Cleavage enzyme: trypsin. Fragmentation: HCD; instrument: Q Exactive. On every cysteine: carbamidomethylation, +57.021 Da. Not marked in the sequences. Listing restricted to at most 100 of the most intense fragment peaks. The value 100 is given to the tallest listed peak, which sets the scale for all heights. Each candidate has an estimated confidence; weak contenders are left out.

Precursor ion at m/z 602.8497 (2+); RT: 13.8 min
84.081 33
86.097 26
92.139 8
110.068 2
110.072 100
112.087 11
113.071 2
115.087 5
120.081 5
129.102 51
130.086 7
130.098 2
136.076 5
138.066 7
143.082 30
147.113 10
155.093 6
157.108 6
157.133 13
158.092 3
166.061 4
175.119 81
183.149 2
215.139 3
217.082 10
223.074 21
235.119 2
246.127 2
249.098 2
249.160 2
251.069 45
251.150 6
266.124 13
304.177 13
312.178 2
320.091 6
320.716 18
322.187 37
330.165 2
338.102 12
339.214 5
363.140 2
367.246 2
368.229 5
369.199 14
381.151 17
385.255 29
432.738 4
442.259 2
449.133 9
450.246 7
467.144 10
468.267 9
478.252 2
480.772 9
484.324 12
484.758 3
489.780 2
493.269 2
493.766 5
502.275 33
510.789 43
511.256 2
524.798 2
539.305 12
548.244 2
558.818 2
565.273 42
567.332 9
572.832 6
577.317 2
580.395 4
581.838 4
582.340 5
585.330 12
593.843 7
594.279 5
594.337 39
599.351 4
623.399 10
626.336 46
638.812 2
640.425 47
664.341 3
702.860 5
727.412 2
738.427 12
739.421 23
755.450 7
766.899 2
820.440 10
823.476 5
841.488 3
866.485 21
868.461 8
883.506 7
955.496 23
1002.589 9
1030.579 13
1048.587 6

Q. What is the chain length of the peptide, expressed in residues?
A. 10 residues.

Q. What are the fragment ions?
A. {"y1 +R": 175.119, "y3 +PL": 385.255, "y5 +VR": 640.425, "y5^2+": 320.716, "y6 +D": 755.450, "y7 +Q": 883.506, "y7^2+": 442.259, "y8^2+ +H": 510.789, "y9^2+ +L": 567.332, "b3 +ALH": 322.187, "b4 +Q": 450.246, "b5 +D": 565.273, "b6 +V": 664.341, "b7 +R": 820.440, "b9 +PL": 1030.579, "y1-H2O": 157.108, "y1-NH3": 158.092, "y3-H2O": 367.246, "y3-NH3": 368.229, "y5-NH3": 623.399, "y6-NH3": 738.427, "y7-NH3": 866.485, "y8-NH3^2+": 502.275, "y9-NH3^2+": 558.818, "b3-H2O": 304.177, "b5-NH3": 548.244, "a2": 157.133, "a9": 1002.589, "precursor-H2O^2+": 593.843, "precursor-NH3^2+": 594.337, "int LH": 251.150, "int HQ": 266.124, "int HQD": 381.151, "immonium L/I": 86.097, "immonium H": 110.072, "immonium R-NH3": 112.087}

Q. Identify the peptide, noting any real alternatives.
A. ALHQDVRPLR (99%)

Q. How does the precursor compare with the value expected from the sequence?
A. The deviation from the calculated m/z of 602.8491 is +1.0 ppm.